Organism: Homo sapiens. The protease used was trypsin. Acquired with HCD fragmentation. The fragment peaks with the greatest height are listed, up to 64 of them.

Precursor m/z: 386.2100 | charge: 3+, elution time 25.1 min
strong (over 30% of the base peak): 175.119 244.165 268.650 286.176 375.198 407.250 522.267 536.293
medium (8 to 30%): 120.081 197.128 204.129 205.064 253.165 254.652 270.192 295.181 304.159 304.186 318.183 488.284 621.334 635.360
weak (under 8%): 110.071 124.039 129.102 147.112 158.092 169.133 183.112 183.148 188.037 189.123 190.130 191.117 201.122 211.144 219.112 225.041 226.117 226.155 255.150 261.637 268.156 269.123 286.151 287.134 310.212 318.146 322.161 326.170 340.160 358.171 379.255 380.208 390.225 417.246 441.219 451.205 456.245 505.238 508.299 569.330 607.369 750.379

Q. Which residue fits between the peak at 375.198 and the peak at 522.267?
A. The step is 147.069; phenylalanine (F) has residue mass 147.068 and matches it.

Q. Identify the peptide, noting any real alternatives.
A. IRHQ(deam)VFAER
Estimated probability: 90%
Competing matches: -

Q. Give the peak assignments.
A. 110.07: imm. H, 120.08: imm. F, 158.09: y1-NH3, 175.12: y1, 191.12: int. FA-CO, 204.13: b3²⁺, 219.11: int. FA, 253.17: b2-NH3, 261.64: y4²⁺, 268.65: b4²⁺, 270.19: b2, 286.15: y2-H2O, 287.13: y2-NH3, 304.16: y2, 318.18: b5²⁺, 358.17: y3-NH3, 375.20: y3, 379.26: a3, 380.21: prec-H2O³⁺, 390.23: b3-NH3, 407.25: b3, 505.24: y4-NH3, 508.30: a4, 522.27: y4, 536.29: b4, 607.37: a5, 621.33: y5, 635.36: b5, 750.38: y6

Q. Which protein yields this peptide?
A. Endonuclease/exonuclease/phosphatase family domain-containing protein 1 (EEPD1, Q7L9B9), residues 191 to 199.

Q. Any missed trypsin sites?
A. Uncut after R2; total 1.

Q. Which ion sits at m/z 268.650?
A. The m/z 268.650 peak is b4²⁺, meaning the first 4 residues (IRHQ), charge 2+.